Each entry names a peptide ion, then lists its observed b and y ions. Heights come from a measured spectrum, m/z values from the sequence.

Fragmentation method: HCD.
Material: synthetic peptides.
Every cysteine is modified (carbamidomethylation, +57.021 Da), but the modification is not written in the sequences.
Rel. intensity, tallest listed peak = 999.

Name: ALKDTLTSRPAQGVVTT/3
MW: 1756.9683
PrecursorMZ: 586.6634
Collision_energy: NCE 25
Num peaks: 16
120.066 628 y1
185.128 37 b2
221.113 999 y2
320.182 37 y3
428.250 49 b4
493.785 33 b9²⁺
529.298 21 b5
577.830 67 b11²⁺
641.859 68 b12²⁺
642.382 66 b6
670.370 353 b13²⁺
719.904 736 b14²⁺
769.438 831 b15²⁺
819.962 212 b16²⁺
830.462 36 b8
986.563 26 b9

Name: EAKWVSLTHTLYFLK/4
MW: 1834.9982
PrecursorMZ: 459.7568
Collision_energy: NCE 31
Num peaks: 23
147.113 376 y1
260.197 248 y2
285.668 41 y4²⁺
329.182 32 b3
351.184 32 b6²⁺
407.265 170 y3
461.263 453 y7²⁺
503.282 181 y12³⁺
511.787 642 y8²⁺
515.261 106 b4
545.980 16 y13³⁺
568.329 370 y9²⁺
570.329 205 y4
577.304 9 b10²⁺
611.845 999 y10²⁺
614.330 24 b5
661.379 51 y11²⁺
683.413 133 y5
754.419 20 y12²⁺
784.460 394 y6
921.519 172 y7
1022.567 133 y8
1222.683 8 y10

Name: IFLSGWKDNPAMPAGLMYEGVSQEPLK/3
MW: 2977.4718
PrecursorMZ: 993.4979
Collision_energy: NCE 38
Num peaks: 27
147.113 262 y1
260.197 161 y2
261.160 788 b2
357.250 999 y3
374.244 88 b3
461.276 43 b4
486.292 158 y4
518.297 28 b5
531.274 26 b9²⁺
579.801 25 b10²⁺
614.351 87 y5
701.383 449 y6
704.377 77 b6
800.451 82 y7
832.472 29 b7
857.473 392 y8
947.499 57 b8
986.515 233 y9
1061.542 258 b9
1149.579 241 y10
1229.631 81 b11
1280.619 147 y11
1360.672 108 b12
1393.703 23 y12
1450.725 69 y13
1521.762 25 y14
1618.815 92 y15

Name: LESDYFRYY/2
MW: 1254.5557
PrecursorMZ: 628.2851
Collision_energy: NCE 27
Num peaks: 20
182.081 29 y1
243.134 359 b2
330.166 33 b3
345.145 27 y2
406.192 11 y5²⁺
445.193 25 b4
456.217 6 b7²⁺
501.246 63 y3
507.222 4 y7²⁺
537.748 6 b8²⁺
571.743 4 y8²⁺
608.256 8 b5
648.314 158 y4
755.325 2 b6
811.377 199 y5
911.426 35 b7
926.404 129 y6
1013.436 999 y7
1074.489 20 b8
1142.479 168 y8

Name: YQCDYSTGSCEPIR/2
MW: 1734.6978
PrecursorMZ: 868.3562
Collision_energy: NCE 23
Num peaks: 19
175.119 101 y1
292.129 973 b2
385.256 364 y3
452.160 223 b3
514.298 118 y4
567.187 217 b4
674.329 133 y5
722.795 340 y12²⁺
730.250 210 b5
761.361 95 y6
786.825 149 y13²⁺
817.282 83 b6
818.383 503 y7
919.430 456 y8
1006.462 753 y9
1169.526 439 y10
1284.552 314 y11
1351.457 95 b11
1444.583 999 y12